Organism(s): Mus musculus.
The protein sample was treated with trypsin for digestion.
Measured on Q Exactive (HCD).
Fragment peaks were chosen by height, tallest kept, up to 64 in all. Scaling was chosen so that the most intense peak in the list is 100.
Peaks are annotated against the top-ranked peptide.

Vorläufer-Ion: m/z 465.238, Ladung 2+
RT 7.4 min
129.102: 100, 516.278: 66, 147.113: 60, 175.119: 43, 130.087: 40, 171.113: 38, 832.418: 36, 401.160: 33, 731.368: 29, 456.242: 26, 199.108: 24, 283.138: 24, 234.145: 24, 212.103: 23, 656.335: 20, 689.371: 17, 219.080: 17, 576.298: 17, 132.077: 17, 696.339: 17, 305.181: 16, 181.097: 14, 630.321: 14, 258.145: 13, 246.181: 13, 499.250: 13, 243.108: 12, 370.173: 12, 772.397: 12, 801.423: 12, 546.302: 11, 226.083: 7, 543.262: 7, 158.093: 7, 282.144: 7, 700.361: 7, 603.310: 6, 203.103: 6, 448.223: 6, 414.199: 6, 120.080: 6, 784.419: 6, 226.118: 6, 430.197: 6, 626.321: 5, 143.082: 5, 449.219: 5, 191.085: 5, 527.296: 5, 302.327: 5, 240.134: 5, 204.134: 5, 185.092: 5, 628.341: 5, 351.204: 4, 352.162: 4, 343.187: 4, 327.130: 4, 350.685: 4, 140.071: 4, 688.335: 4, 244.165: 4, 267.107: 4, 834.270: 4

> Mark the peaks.
y1 +K at 147.113; y2 +S at 234.145; y3 +A at 305.181; y5 +PN at 516.278; y6 +N at 630.321; y7 +T at 731.368; y8 +T at 832.418; b2 +PT at 199.108; b4 +TN at 414.199; b7 +PNA at 696.339; y1-H2O at 129.102; y1-NH3 at 130.087; y5-NH3 at 499.250; b2-H2O at 181.097; b3-H2O at 282.144; a2 at 171.113; internal TT-H2O at 185.092; internal TT at 203.103; internal NP at 212.103; internal PNA at 283.138; internal PNAS at 370.173

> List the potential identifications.
* PTTNPNASK [0.99]

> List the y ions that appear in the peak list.
y1, y2, y3, y5, y6, y7 and y8.

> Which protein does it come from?
Cysteine and glycine-rich protein 1 (Csrp1, P97315), residues 100 to 108.

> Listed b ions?
b2, b4 and b7.